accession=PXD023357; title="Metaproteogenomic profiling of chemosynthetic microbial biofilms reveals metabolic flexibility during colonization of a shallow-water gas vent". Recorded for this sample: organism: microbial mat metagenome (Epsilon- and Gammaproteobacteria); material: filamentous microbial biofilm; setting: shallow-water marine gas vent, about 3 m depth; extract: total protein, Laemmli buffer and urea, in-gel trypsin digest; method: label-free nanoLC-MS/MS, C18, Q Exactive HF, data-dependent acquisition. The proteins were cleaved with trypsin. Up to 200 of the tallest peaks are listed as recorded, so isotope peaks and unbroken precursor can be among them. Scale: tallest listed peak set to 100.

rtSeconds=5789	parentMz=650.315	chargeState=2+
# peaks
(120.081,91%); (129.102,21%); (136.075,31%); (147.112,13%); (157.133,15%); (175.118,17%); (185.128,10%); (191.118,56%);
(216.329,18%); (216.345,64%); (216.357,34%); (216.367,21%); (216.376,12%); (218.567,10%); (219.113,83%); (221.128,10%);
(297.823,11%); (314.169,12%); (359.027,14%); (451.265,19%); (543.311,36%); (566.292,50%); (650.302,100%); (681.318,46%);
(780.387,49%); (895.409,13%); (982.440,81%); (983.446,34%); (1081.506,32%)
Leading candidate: FAVSDVN[Deamidated]DLYR (secure)
Elemental formula: C58H86N14O20
Calculated monoisotopic mass: 1298.6143 Da
Matched intensity: 60%
Bonds covered: 8 of 10
Precursor neutral mass: 1298.615 Da
Order not fixed by the main ion series: F1-A2, L9-Y10
Annotated peaks: Imm-F at 120.08, Imm-Y at 136.08, y1 at 175.12, a2 at 191.12, b2 at 219.11, y3 at 451.27, y4 at 566.29, y5 at 681.32, y6 at 780.39, y7 at 895.41, y8 at 982.44, y8 13C at 983.45, y9 at 1081.51